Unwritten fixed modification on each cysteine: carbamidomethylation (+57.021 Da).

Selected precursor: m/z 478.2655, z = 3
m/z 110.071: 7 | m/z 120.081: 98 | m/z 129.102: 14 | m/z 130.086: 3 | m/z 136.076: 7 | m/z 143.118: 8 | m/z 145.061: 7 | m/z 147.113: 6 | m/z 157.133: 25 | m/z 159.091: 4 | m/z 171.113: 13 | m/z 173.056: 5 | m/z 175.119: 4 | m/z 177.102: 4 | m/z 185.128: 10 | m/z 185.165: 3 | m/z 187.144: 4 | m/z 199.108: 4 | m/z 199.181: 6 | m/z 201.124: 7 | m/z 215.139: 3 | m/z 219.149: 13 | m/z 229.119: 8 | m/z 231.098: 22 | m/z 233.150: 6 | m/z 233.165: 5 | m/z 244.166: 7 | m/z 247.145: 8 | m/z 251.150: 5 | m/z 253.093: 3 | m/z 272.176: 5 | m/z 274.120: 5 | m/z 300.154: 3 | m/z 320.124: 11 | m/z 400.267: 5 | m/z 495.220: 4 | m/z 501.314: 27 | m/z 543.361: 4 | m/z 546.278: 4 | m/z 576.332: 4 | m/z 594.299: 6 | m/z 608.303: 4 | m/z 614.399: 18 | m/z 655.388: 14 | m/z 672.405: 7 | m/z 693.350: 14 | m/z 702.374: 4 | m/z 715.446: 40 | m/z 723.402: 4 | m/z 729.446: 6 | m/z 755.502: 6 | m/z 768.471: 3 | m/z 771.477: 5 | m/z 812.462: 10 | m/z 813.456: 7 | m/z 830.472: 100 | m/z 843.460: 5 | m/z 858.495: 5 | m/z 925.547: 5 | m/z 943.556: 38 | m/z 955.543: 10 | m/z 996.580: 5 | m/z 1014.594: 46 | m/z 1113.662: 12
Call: DGFVAIDTLTRPK, probability 0.99
Calculated monoisotopic mass: 1431.7722 Da; Explained intensity: 73%; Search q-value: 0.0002; Measured neutral mass: 1431.775 Da; Cleavage: one end was not made by the enzyme; Residues whose order the peaks leave open: D1-G2
Fragment ions:
mz,ion
120.081,imm. F
129.102,y1-H2O
130.086,y1-NH3
143.118,int(VA-CO)
145.061,a2
147.113,y1
157.133,int(AI-CO)
171.113,int(VA)
173.056,b2
185.128,int(AI)
187.144,int(TL-CO)
201.124,int(ID-CO)
215.139,int(TL)
219.149,int(FV-CO)
229.119,int(ID)
244.166,y2
247.145,int(FV)
300.154,int(AID)
320.124,b3
400.267,y3
501.314,y4
614.399,y5
715.446,y6
812.462,y7-H2O
830.472,y7
925.547,y8-H2O
943.556,y8
996.580,y9-H2O
1014.594,y9
1113.662,y10

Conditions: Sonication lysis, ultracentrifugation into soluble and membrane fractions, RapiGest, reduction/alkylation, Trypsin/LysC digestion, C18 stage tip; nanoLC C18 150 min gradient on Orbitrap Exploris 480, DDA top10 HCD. The protein sample was treated with trypsin for digestion. The instrument in this experiment was Orbitrap Exploris 480.